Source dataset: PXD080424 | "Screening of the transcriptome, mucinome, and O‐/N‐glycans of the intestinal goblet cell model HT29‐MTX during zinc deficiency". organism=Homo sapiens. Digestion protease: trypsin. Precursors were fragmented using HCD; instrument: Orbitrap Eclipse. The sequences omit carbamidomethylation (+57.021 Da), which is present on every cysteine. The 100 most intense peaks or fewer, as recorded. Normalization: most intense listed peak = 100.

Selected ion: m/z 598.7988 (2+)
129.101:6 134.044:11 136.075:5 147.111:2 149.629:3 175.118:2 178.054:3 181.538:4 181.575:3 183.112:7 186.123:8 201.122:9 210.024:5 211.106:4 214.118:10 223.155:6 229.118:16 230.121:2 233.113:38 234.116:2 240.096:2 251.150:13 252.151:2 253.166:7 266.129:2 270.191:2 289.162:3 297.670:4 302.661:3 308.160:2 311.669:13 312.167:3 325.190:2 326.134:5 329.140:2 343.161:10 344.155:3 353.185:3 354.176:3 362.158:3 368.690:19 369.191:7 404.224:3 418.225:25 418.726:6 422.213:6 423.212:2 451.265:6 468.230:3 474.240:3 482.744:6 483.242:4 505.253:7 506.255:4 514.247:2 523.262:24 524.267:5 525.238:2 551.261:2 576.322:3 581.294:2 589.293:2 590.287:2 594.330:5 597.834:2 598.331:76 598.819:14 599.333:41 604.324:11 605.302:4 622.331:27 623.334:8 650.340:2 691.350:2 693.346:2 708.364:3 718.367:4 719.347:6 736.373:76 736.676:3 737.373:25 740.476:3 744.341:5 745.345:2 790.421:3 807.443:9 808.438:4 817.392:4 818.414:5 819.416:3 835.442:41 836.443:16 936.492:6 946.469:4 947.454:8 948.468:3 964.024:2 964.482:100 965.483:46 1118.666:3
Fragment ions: 134.044 -> y1, 183.112 -> int TV-H2O, 186.123 -> int VN-CO, 201.122 -> int TV, 211.106 -> int VE-H2O, 214.118 -> int VN, 223.155 -> a2, 229.118 -> int VE, 230.121 -> int VE 13C, 233.113 -> y2, 234.116 -> y2 13C, 251.150 -> b2, 252.151 -> b2 13C, 302.661 -> b6-H2O++, 311.669 -> b6++, 312.167 -> b6++ 13C, 343.161 -> int NVE, 362.158 -> y3, 368.690 -> b7++, 369.191 -> b7++ 13C, 418.225 -> b8++, 418.726 -> b8++ 13C, 422.213 -> b4, 423.212 -> b4 13C, 482.744 -> b9++, 483.242 -> b9++ 13C, 505.253 -> b5-H2O, 506.255 -> b5-H2O 13C, 523.262 -> b5, 524.267 -> b5 13C, 590.287 -> prec-NH3++, 604.324 -> b6-H2O, 605.302 -> b6-NH3, 622.331 -> b6, 623.334 -> b6 13C, 718.367 -> b7-H2O, 719.347 -> b7-NH3, 736.373 -> b7, 737.373 -> b7 13C, 807.443 -> a8, 818.414 -> b8-NH3, 819.416 -> b8-NH3 13C, 835.442 -> b8, 836.443 -> b8 13C, 936.492 -> a9, 946.469 -> b9-H2O, 947.454 -> b9-NH3, 964.482 -> b9, 965.483 -> b9 13C
What it could be:
- HLGNTVNVEVD	confident, 99%
Modifications: none; Bond coverage: 8 of 10; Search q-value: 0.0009; From protein: Keratin, type I cytoskeletal 20 (KRT20, P35900); Position in protein: 218-228; Measured neutral mass: 1195.583 Da; Stretches of unproven order: H1-L2, G3-N4